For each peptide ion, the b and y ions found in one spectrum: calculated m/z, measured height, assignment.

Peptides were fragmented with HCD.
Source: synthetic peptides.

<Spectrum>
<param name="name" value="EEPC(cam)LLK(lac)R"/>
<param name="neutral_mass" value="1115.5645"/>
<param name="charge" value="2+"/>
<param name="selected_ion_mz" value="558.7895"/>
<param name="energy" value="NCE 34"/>
<x>601.403 175.119 488.319 375.235 259.092</x>
<relInt>100 64 59 29 21</relInt>
<ion>"y4+" "y1+" "y3+" "y2+" "b2+"</ion>
</Spectrum>

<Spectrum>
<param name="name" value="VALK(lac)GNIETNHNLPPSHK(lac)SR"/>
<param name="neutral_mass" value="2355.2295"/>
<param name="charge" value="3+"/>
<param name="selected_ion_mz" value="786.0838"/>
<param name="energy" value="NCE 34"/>
<x>880.464 936.969 171.113 440.735 1107.591 175.119 1037.027 783.411 993.548 1244.649 1093.569 908.458 794.895 284.197 622.828 686.358 262.151 679.850 1459.740 730.374 851.437 599.326 1358.692 462.267 484.313</x>
<relInt>100 43 23 19 17 17 17 15 11 9 9 7 6 5 5 4 4 4 4 4 4 3 3 3 3</relInt>
<ion>"y7+" "y16++" "b2+" "y7++" "y9+" "y1+" "y17++" "y6+" "y8+" "y10+" "y18++" "y15++" "y13++" "b3+" "y10++" "y5+" "y2+" "y11++" "y12+" "y12++" "y14++" "y4+" "y11+" "y3+" "b4+"</ion>
</Spectrum>

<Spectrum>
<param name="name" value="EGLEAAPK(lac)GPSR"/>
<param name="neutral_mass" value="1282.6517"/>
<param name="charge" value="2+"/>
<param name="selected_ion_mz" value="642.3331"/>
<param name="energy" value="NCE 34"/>
<x>175.119 429.198 668.325 300.155 500.235 571.272 187.071</x>
<relInt>100 43 24 23 9 7 5</relInt>
<ion>"y1+" "b4+" "b7+" "b3+" "b5+" "b6+" "b2+"</ion>
</Spectrum>